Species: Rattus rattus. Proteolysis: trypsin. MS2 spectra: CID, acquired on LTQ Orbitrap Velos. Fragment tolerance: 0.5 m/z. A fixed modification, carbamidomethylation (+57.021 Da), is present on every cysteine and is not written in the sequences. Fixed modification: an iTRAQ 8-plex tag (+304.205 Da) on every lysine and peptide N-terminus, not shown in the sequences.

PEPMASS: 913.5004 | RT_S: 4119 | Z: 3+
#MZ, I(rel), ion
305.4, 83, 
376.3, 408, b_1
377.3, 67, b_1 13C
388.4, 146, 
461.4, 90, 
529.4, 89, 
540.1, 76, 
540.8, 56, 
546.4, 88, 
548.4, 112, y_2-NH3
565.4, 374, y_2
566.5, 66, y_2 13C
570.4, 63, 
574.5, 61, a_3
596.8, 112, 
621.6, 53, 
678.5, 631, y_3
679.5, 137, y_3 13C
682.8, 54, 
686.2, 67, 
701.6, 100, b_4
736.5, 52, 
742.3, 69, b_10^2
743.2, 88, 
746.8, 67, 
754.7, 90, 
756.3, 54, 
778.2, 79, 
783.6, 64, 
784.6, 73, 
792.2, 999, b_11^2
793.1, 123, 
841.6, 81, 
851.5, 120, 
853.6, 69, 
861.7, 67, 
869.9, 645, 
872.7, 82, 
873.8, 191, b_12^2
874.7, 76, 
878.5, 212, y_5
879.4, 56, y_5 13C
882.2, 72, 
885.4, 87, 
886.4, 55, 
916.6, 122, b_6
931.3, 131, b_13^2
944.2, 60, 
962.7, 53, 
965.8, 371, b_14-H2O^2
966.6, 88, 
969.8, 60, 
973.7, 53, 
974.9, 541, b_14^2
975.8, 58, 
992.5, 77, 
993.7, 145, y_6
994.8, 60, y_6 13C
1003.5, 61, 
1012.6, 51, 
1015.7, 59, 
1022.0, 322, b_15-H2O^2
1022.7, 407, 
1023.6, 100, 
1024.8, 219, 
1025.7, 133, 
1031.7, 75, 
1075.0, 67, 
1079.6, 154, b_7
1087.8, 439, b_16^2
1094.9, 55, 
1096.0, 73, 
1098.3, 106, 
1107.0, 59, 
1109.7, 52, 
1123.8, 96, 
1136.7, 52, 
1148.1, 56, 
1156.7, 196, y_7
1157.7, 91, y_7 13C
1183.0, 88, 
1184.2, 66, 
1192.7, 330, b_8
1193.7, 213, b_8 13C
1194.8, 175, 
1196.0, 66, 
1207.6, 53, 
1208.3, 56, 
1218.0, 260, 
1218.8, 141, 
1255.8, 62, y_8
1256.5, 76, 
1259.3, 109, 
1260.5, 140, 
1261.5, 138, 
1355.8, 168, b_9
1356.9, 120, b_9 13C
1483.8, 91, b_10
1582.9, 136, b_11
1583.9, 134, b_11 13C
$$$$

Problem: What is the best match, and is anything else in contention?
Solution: APEVSQYIYQVYDSILKN 0.99